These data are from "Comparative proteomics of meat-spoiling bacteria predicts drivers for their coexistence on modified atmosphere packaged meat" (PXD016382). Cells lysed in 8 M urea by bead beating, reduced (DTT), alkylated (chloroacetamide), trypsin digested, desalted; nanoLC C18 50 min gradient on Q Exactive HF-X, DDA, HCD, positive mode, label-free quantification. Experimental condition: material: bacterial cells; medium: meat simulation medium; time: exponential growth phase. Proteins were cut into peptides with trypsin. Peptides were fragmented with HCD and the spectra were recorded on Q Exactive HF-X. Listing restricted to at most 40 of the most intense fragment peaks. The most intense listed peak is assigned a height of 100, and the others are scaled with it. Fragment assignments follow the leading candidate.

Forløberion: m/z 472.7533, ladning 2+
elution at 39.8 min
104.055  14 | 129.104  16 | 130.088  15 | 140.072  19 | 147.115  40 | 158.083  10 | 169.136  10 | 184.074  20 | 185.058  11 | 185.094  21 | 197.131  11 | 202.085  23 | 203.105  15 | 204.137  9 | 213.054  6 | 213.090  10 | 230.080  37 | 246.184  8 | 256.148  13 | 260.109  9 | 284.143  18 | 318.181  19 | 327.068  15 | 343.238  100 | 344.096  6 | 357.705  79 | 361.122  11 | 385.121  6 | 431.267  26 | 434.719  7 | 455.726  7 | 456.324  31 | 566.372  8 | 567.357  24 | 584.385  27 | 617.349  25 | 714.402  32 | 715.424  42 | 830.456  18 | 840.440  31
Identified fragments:
- 147.115: y1
- 246.184: y2
- 343.238: y3
- 456.324: y4
- 584.385: y5
- 715.424: y6
- 830.456: y7
- 230.080: b2
- 361.122: b3
- 129.104: y1-H2O
- 130.088: y1-NH3
- 567.357: y5-NH3
- 213.054: b2-NH3
- 344.096: b3-NH3
- 202.085: a2
- 169.136: int. PV-CO
- 197.131: int. PV
- 260.109: int. MQ
- 104.055: imm(M)
Best candidate: NDMQLPVK
Match confidence: confident
Alternatives: none
Mods: none
Formula: C40H69N11O13S
Theoretical neutral mass: 943.4797 Da
Share of listed intensity explained: 53%
Bonds covered: 7 of 7
Measured neutral mass: 943.492 Da
Order not fixed by the main ion series: none